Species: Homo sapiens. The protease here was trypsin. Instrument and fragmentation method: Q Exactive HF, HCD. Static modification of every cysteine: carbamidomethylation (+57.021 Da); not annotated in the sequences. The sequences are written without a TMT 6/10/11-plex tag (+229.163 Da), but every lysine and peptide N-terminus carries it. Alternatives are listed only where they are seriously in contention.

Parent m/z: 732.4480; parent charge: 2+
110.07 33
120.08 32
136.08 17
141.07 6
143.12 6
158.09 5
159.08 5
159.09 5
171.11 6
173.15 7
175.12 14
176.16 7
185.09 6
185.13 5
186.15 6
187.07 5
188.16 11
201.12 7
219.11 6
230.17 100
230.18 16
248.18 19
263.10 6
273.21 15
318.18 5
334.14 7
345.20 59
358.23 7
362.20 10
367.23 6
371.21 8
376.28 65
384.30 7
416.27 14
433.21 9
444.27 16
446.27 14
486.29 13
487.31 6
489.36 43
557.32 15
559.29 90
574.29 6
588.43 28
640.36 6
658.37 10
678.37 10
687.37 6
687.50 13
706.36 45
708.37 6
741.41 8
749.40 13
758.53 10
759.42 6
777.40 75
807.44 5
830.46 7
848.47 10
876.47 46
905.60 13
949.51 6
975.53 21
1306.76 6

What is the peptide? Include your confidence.
#1 DVDFAVVLK	99%

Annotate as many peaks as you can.
Imm-F	120.08
internal-AV-CO	143.12
internal-AV	171.11
internal-FA	219.11
whole tag	230.17
internal-DF	263.10
internal-FAV	318.18
internal-DFA	334.14
b1	345.20
y1	376.28
a2	416.27
internal-VDFA	433.21
b2	444.27
y2	489.36
b3	559.29
y3	588.43
a4	678.37
y4	687.50
b4	706.36
a5	749.40
y5	758.53
b5	777.40
a6	848.47
b6	876.47
y6	905.60
b7	975.53

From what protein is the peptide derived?
Rhophilin-2 (RHPN2, Q8IUC4), residues 122 to 130.

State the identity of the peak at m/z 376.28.
m/z 376.28 is assigned as y1, that is, the last residue (K), charge 1+.

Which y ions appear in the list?
y1, y2, y3, y4, y5 and y6.